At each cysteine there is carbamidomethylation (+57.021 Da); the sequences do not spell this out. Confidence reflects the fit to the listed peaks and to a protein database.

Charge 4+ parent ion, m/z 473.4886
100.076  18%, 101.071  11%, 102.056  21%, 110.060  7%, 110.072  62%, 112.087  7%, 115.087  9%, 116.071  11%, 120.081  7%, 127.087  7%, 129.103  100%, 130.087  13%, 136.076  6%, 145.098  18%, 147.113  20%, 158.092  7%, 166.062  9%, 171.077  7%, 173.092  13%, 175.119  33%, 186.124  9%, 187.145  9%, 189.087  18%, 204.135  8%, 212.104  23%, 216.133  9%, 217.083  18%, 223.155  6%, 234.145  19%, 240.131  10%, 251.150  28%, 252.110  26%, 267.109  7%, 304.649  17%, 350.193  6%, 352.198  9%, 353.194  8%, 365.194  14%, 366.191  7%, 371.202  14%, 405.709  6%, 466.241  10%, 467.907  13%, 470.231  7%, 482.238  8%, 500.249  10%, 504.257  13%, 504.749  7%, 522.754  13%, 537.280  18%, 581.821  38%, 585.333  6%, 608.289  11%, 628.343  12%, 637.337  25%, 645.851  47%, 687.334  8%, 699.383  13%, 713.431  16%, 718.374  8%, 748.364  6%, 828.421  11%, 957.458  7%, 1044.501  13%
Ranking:
1) ATLHNPNVSEEAKEHSK	very strong
Theoretical neutral mass: 1889.9232 Da; Precursor mass error: +1.1 ppm; Intensity explained: 48%; Bond coverage: 12 of 16; Source protein: Conidiation-specific protein 6 (con-6, P34762); Residues: 18-34; Taxon: Neurospora crassa; Measured neutral mass: 1889.925 Da; Stretches of unproven order: A1-T2, L3-N5, P6-N7
Peak assignments: 147.113 (y1), 234.145 (y2), 371.202 (y3), 500.249 (y4), 628.343 (y5), 699.383 (y6), 350.193 (y6(2+)), 828.421 (y7), 957.458 (y8), 1044.501 (y9), 522.754 (y9(2+)), 173.092 (b2), 537.280 (b5), 748.364 (b7), 129.103 (y1-H2O), 130.087 (y1-NH3), 216.133 (y2-H2O), 353.194 (y3-H2O), 482.238 (y4-H2O), 405.709 (y7-H2O(2+)), 470.231 (y8-H2O(2+)), 687.334 (b13-H2O(2+)), 145.098 (a2), 352.198 (internal TLH), 365.194 (internal LHN), 466.241 (internal TLHN), 102.056 (imm. E), 110.072 (imm. H)

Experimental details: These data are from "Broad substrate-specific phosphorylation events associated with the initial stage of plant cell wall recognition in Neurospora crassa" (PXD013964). Sample origin: Neurospora crassa. Recorded for this sample: strain: FGSC 2489; genotype: wild type; medium: Vogel's salts, pre-grown on 2% sucrose; treatment: D-galacturonic acid + L-rhamnose; dose: 1 mM each; time: 2 minute. Proteins were digested with trypsin. The instrument was Q Exactive.